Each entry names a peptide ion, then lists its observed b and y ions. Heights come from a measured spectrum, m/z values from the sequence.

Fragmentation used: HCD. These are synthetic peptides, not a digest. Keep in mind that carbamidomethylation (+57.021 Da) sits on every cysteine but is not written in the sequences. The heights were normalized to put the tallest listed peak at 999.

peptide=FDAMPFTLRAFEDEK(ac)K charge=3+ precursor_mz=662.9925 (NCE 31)
```text
147.113,50 (y1)
263.103,300 (b2)
317.218,120 (y2)
334.140,370 (b3)
446.261,40 (y3)
561.288,30 (y4)
589.314,10 (y9 2+)
639.838,40 (y10 2+)
690.330,10 (y5)
713.372,50 (y11 2+)
761.899,999 (y12 2+)
827.419,150 (y13 2+)
837.399,10 (y6)
862.937,240 (y14 2+)
908.436,20 (y7)
920.451,130 (y15 2+)
920.932,50 (b15 2+)
1278.669,20 (y10)
1522.790,30 (y12)
```

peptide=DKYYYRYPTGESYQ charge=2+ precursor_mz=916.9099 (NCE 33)
```text
147.076,999 (y1)
244.129,380 (b2)
310.140,370 (y2)
397.172,60 (y3)
407.193,370 (b3)
570.256,100 (b4)
718.828,60 (b11 2+)
733.319,30 (b5)
762.344,80 (b12 2+)
781.336,130 (y7)
889.420,200 (b6)
944.400,50 (y8)
1052.484,90 (b7)
1100.501,130 (y9)
1250.584,30 (b9)
1263.564,190 (y10)
1426.627,160 (y11)
1436.648,90 (b11)
1589.691,60 (y12)
```

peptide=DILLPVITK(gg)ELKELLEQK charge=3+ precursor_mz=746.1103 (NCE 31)
```text
147.113,20 (y1)
229.118,719 (b2)
275.171,100 (y2)
342.202,809 (b3)
404.214,60 (y3)
455.286,80 (b4)
517.298,40 (y4)
630.382,20 (y5)
686.396,10 (y10 2+)
736.920,60 (y11 2+)
759.425,30 (y6)
793.462,120 (y12 2+)
842.996,40 (y13 2+)
887.520,30 (y7)
891.522,999 (y14 2+)
948.064,160 (y15 2+)
1000.604,10 (y8)
1004.606,130 (y16 2+)
1129.646,20 (y9)
1371.784,10 (y10)
1472.832,20 (y11)
```